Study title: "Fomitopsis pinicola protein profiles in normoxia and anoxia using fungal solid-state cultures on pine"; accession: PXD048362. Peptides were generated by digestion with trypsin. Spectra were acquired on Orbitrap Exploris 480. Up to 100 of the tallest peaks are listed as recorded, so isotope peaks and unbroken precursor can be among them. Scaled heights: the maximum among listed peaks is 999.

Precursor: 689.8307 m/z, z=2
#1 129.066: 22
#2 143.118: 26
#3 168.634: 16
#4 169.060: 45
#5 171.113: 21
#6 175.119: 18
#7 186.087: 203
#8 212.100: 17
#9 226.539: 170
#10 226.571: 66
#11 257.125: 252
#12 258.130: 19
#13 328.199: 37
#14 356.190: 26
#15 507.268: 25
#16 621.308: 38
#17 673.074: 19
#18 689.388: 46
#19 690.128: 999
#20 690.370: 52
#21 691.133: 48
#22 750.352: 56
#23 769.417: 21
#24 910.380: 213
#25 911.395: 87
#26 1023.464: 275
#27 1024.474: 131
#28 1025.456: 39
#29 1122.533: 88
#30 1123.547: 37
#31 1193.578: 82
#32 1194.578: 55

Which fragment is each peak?
143.12 is internal AV-CO; 169.06 is b2-NH3; 171.11 is internal AV; 175.12 is y1; 186.09 is b2; 257.13 is b3; 258.13 is b3 iso1; 328.20 is a4; 356.19 is b4; 507.27 is y4; 621.31 is y5; 750.35 is y6; 910.38 is y7; 1023.46 is y8; 1024.47 is y8 iso1; 1122.53 is y9; 1193.58 is y10; 1194.58 is y10 iso1

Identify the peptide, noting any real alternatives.
- GQAVLC[+57.0215]ENFNAR	near certain, 99%

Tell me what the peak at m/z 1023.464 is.
That's y8 at m/z 1023.464, in other words the last 8 residues (LCENFNAR), charge 1+.

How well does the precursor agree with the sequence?
The theoretical value, m/z 689.8302, yields a relative error of +0.7 ppm.